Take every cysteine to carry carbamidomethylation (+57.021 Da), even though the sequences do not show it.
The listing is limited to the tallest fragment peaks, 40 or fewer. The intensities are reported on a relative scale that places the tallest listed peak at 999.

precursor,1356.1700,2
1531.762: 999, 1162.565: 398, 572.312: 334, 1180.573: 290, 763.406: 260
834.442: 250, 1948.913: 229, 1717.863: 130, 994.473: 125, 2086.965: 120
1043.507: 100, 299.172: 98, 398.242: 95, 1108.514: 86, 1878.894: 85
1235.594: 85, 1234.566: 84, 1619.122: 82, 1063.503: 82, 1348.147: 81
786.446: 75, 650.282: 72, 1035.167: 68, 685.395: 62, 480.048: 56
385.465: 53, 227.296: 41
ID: GLQVVEHACSVPSLMMGETLPNVSR
Confidence: 90%
Close rivals: none in contention
Elemental formula: C114H191N33O37S3 | Calculated monoisotopic mass: 2710.3241 Da | Explained intensity: 79% | Cleavages seen: 10 of 24 | Protein's organism: Caenorhabditis elegans | Measured neutral mass: 2710.325 Da | Order not fixed by the main ion series: G1-Q3, V5-E6, S10-V11, P12-E18, P21-R25
Annotated peaks: 299.172 b3+ | 398.242 b4+ | 572.312 y5+ | 685.395 y6+ | 763.406 b7+ | 786.446 y7+ | 834.442 b8+ | 994.473 b9+ | 1043.507 y19++ | 1063.503 b10-H2O+ | 1162.565 b11-H2O+ | 1180.573 b11+ | 1531.762 y14+ | 1717.863 y16+ | 1948.913 y18+

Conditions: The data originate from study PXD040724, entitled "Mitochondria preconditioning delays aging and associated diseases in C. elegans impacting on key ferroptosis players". This sample is of Caenorhabditis elegans origin. Recorded for this sample: material: whole worms; extract: tryptic digest of worm lysate. Enzymatic digestion was performed using trypsin. The peptides were measured on Q Exactive.